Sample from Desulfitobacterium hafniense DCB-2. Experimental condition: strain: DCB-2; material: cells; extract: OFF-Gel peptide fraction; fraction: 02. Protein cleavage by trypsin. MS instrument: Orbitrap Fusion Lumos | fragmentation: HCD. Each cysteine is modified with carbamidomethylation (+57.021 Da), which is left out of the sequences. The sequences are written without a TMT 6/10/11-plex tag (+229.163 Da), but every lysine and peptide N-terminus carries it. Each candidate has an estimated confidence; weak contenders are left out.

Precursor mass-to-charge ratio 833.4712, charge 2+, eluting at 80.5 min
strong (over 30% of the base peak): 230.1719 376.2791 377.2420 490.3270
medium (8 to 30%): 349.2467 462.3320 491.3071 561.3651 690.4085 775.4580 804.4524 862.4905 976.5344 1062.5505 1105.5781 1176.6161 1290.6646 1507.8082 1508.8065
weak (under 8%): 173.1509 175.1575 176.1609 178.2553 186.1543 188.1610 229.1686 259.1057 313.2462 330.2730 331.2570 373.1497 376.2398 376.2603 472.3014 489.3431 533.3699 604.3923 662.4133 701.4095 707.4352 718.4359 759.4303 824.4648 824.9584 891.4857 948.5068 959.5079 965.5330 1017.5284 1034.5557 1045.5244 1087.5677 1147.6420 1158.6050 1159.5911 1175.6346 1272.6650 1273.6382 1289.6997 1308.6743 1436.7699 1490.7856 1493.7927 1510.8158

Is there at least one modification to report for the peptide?
No, none to report.

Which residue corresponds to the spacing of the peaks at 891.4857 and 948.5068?
Measured gap 57.0211 versus residue mass 57.0215: a match to glycine (G).

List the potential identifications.
FIAENSGNIDK
Conf.: 0.99

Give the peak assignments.
376.28 is y1 | 491.31 is y2 | 604.39 is y3 | 718.44 is y4 | 775.46 is y5 | 862.49 is y6 | 976.53 is y7 | 1105.58 is y8 | 1176.62 is y9 | 1289.70 is y10 | 377.24 is b1 | 490.33 is b2 | 561.37 is b3 | 690.41 is b4 | 804.45 is b5 | 891.49 is b6 | 948.51 is b7 | 1062.55 is b8 | 1175.63 is b9 | 1290.66 is b10 | 701.41 is y4-NH3 | 959.51 is y7-NH3 | 1087.57 is y8-H2O | 1159.59 is y9-NH3 | 1045.52 is b8-NH3 | 1158.61 is b9-NH3 | 1272.67 is b10-H2O | 1273.64 is b10-NH3 | 349.25 is a1 | 462.33 is a2 | 533.37 is a3 | 662.41 is a4 | 1034.56 is a8 | 1147.64 is a9 | 824.46 is prec-H2O^2 | 824.96 is prec-NH3^2 | 259.11 is NSG internal | 373.15 is NSGN internal | 230.17 is cleaved tag

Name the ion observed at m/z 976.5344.
The peak at m/z 976.5344 is y7: the last 7 residues (NSGNIDK), charge 1+.

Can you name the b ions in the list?
b1, b2, b3, b4, b5, b6, b7, b8, b9 and b10.